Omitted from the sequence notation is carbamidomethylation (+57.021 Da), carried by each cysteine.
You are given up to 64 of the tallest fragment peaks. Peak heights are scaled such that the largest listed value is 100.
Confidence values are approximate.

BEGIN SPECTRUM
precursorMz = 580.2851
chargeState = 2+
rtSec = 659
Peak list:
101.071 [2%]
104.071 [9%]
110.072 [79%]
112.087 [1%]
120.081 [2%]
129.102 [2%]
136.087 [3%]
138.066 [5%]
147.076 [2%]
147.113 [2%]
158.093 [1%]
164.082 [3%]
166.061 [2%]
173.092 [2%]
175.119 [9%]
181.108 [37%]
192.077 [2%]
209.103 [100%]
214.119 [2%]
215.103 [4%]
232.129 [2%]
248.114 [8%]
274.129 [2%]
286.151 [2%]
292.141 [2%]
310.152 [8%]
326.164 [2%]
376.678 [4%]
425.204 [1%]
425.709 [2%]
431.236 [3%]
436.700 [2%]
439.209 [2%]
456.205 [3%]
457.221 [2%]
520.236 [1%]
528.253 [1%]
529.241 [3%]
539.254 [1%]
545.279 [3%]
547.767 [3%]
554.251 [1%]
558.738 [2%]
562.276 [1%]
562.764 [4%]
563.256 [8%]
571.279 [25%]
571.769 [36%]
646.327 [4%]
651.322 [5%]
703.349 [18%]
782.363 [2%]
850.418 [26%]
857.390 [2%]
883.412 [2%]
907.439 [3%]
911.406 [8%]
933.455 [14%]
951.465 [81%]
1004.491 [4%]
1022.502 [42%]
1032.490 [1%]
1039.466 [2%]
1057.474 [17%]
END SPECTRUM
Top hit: HATFGTNGAQR, probability 99%
Modifications: none | Molecular formula: C48H74N18O16 | Calculated mass: 1158.5530 Da | Mass error: +2.3 ppm | Protein's organism: Homo sapiens | Neutral mass: 1158.556 Da
Annotated peaks:
* 101.071 = immonium Q
* 110.072 = immonium H
* 112.087 = immonium R-NH3
* 120.081 = immonium F
* 158.093 = y1-NH3+
* 173.092 = internal AT
* 175.119 = y1+
* 181.108 = a2+
* 209.103 = b2+
* 286.151 = y2-NH3+
* 292.141 = b3-H2O+
* 310.152 = b3+
* 425.709 = y8++
* 431.236 = y4+
* 439.209 = b4-H2O+
* 457.221 = b4+
* 528.253 = y5-NH3+
* 545.279 = y5+
* 571.279 = parent-H2O++
* 571.769 = parent-NH3++
* 646.327 = y6+
* 703.349 = y7+
* 850.418 = y8+
* 857.390 = b9+
* 933.455 = y9-H2O+
* 951.465 = y9+
* 1004.491 = y10-H2O+
* 1022.502 = y10+

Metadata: Material from Homo sapiens was analysed. Recorded for this sample: material: blood plasma. Precursor fragmentation: HCD.